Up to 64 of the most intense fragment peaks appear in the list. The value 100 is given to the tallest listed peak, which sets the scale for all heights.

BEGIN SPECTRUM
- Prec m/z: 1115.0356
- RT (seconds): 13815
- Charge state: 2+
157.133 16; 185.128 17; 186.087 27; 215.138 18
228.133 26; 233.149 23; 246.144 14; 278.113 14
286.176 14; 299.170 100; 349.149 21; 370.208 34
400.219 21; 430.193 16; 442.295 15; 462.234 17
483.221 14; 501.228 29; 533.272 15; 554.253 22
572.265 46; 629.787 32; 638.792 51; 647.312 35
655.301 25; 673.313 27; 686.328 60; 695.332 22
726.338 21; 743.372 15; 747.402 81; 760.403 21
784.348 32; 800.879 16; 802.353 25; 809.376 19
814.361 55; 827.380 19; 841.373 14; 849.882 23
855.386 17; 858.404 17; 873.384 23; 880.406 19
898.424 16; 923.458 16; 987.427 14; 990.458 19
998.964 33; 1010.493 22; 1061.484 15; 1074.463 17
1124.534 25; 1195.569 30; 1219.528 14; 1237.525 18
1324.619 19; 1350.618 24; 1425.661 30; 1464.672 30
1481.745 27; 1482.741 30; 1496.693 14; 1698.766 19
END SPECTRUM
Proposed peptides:
  GLSGDAATEANSYINYAINALT, 0.99
Mods: none
Elemental formula: C96H149N25O36
Intensity explained: 46%
Cleavages seen: 13 of 21
Termini: one end was not made by the enzyme
Marked peaks:
215.138: y2-H2O
233.149: y2
286.176: y3-H2O
299.170: int AIN
349.149: int NYA
370.208: int AINA
400.219: y4-H2O
430.193: b5
462.234: int INYA
483.221: b6-H2O
501.228: b6
554.253: b7-H2O
572.265: b7
655.301: b8-H2O
673.313: b8
747.402: y7-H2O
784.348: b9-H2O
802.353: b9
855.386: b10-H2O
873.384: b10
987.427: b11
1074.463: b12
1219.528: b13-H2O
1237.525: b13
1350.618: b14
1464.672: b15
1698.766: b17

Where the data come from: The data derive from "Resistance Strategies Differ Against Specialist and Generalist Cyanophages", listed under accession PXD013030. Recorded for this sample: organism: Synechococcus; treatment: cyanophage infection. Cleaved with trypsin. For these measurements the instrument was Q Exactive and fragmentation was done by HCD.